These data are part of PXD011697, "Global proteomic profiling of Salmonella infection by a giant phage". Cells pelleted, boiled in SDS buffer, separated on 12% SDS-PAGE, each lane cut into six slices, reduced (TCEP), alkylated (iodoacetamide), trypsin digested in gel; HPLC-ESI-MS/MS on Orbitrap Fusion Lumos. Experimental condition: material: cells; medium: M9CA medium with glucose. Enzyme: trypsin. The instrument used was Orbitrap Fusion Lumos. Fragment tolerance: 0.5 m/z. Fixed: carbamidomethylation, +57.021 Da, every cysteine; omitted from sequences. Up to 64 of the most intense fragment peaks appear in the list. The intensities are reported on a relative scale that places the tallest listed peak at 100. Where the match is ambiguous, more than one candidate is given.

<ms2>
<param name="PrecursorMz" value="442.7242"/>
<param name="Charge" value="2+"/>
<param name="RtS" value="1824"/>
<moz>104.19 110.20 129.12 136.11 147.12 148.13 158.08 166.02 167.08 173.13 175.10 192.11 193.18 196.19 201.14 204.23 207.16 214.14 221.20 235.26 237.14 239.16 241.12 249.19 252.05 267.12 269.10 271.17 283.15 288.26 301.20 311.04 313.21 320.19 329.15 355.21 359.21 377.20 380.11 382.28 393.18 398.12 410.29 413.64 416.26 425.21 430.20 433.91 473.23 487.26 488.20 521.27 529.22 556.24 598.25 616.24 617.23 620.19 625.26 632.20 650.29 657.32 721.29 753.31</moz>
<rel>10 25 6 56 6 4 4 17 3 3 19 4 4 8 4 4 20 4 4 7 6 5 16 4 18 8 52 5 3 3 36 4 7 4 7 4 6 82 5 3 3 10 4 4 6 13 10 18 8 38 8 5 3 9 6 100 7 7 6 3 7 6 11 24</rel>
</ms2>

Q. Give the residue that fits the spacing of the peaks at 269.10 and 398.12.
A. The match is glutamate (E): gap 129.02, residue mass 129.04.

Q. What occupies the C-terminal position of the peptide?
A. Arginine, symbol R.

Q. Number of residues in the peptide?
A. The peptide is 7 residues long.

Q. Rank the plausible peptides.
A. MHEAQIR (high)

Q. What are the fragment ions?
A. imm. H (110.20), y1-NH3 (158.08), y1 (175.10), a2 (241.12), b2-NH3 (252.05), b2 (269.10), y2-NH3 (271.17), y2 (288.26), y6(2+) (377.20), b3-H2O (380.11), b3 (398.12), y3 (416.26), prec-H2O(2+) (433.91), y4 (487.26), y4+i (488.20), y5-H2O (598.25), y5 (616.24), y5+i (617.23), y6 (753.31)

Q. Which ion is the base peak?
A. The peak at m/z 616.24 belongs to y5, i.e. the last 5 residues (EAQIR), charge 1+.

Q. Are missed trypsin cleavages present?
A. No.

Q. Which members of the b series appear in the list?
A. b2 and b3.